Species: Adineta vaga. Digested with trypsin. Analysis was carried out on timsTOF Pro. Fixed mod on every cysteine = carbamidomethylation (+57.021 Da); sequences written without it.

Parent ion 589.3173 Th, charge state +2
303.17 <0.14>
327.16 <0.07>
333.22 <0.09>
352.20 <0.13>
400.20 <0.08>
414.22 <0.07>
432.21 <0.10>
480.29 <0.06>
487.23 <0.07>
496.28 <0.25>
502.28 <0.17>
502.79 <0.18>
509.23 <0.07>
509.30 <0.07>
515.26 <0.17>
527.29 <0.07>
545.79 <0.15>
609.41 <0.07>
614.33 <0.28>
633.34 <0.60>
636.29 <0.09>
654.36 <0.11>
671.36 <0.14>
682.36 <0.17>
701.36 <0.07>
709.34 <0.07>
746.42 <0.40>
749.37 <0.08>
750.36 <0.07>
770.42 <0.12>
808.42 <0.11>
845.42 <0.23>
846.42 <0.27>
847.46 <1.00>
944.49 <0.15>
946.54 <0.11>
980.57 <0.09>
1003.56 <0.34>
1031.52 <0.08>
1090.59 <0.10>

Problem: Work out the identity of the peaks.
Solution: 333.22 is y(3)+ +VSK; 496.28 is y(4)+ +Y; 633.34 is y(5)+ +H; 746.42 is y(6)+ +L; 946.54 is y(8)+ +VT; 1003.56 is y(9)+ +G; 502.28 is y(9)++; 1090.59 is y(10)+ +S; 545.79 is y(10)++; 432.21 is b(5)+; 682.36 is b(7)+ +LH; 845.42 is b(8)+ +Y; 944.49 is b(9)+ +V; 1031.52 is b(10)+ +S; 527.29 is b(6)-H2O+; 654.36 is a(7)+; 352.20 is internal-TLH; 400.20 is internal-HYV; 414.22 is internal-LHY; 515.26 is internal-TLHY; 502.79 is y(9)++ iso1

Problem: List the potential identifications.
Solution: {"SSGVTLHYVSK": "90%"}

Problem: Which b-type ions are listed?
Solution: b5, b7, b8, b9 and b10.

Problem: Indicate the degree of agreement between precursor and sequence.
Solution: The calculated value is m/z 589.3142, and the resulting error is +5.2 ppm.

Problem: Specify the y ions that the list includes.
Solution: y3, y4, y5, y6, y8, y9 and y10.